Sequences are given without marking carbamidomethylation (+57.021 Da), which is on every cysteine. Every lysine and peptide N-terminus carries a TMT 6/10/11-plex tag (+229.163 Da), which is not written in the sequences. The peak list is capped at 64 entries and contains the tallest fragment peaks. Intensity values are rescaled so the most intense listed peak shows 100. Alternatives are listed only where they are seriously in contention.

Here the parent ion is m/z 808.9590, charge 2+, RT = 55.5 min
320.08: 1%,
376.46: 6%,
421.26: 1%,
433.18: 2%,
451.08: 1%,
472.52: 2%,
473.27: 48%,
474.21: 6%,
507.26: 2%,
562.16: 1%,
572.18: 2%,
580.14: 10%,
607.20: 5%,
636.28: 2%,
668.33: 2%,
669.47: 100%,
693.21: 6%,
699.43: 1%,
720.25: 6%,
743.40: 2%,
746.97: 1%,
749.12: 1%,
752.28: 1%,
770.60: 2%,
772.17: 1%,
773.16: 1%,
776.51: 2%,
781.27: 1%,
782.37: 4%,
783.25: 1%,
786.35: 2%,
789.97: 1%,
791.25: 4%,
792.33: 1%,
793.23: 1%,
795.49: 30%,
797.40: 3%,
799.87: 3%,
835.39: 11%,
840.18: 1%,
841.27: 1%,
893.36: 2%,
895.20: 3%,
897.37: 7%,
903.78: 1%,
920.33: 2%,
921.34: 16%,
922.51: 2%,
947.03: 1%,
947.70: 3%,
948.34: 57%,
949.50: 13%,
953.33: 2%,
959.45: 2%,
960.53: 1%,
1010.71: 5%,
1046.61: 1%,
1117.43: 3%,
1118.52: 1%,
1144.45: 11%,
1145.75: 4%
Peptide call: ENVPTM[+15.9949]INPK
Confidence: very weak, 35%
Measured neutral mass: 1615.903 Da
Annotation: y1 at 376.46, y6 at 948.34, b4 at 669.47, y2 or b2 at 473.27, b8 or y8 at 1144.45, precursor-H2O(2+) at 799.87, y6 M+1 at 949.50

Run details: The sample was sourced from Homo sapiens. Sample conditions: material: cells (streptavidin-enriched proximity-labeled proteins); genotype: doxycycline-inducible AT1R-APEX overexpression; extract: biotin-streptavidin enrichment; method: TMT multiplexed labeling, Orbitrap. Digest: trypsin. MS/MS fragmentation: CID. Fragment tolerance: 0.5 m/z.